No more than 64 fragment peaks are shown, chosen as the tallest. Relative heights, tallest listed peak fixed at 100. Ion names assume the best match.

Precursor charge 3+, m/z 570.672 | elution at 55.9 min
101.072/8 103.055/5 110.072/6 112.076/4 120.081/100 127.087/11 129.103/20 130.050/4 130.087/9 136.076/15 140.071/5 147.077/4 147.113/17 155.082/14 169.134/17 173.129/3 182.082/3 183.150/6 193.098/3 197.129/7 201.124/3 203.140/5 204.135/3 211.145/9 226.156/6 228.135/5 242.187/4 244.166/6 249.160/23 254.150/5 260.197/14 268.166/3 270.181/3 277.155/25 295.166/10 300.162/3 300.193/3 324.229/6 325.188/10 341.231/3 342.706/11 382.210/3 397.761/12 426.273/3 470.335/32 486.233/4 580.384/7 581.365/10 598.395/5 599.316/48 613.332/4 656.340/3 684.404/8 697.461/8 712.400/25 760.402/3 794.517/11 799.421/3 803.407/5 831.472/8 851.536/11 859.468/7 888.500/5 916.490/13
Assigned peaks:
- imm. F, 120.08
- b5, 599.32
- y4, 470.34
- b6, 712.40
- y1-H2O, 129.10
- PV-CO internal, 169.13
- y1, 147.11
- GP internal, 155.08
- y2, 260.20
- b8, 916.49
- y7 2+, 397.76
- y8, 851.54
- GP-CO internal, 127.09
- y7, 794.52
- y5-NH3, 581.37
- PVQ internal, 325.19
- PI internal, 211.15
- y1-NH3, 130.09
- a6, 684.40
- a7, 831.47
- y6, 697.46
- imm. Q, 101.07
- PV internal, 197.13
- b7, 859.47
- PI-CO internal, 183.15
- PIL internal, 324.23
- VQ internal, 228.14
- y5, 598.40
- a8, 888.50
- GPV internal, 254.15
- AREE internal, 486.23
- y2-H2O, 242.19
- y8 2+, 426.27
- GPVQ internal, 382.21
- b5 2+, 300.16
- b3, 341.23
Proposed peptides:
#1 IAREEIFGPVQPILK: 99%
Modified residues: none; Chemical formula: C80H132N20O21; Theoretical neutral mass: 1708.9876 Da; Explained intensity: 73%; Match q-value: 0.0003; Species: Equus caballus; Observed mass: 1708.994 Da

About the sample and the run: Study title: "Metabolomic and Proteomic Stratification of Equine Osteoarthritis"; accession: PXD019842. Sample: Equus caballus. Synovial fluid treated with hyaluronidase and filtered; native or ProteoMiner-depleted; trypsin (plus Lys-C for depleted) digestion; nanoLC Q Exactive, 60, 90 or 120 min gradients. The sample: material: synovial fluid; extract: ProteoMiner depleted. Enzyme used for proteolysis: trypsin. Mass spectrometer: Q Exactive.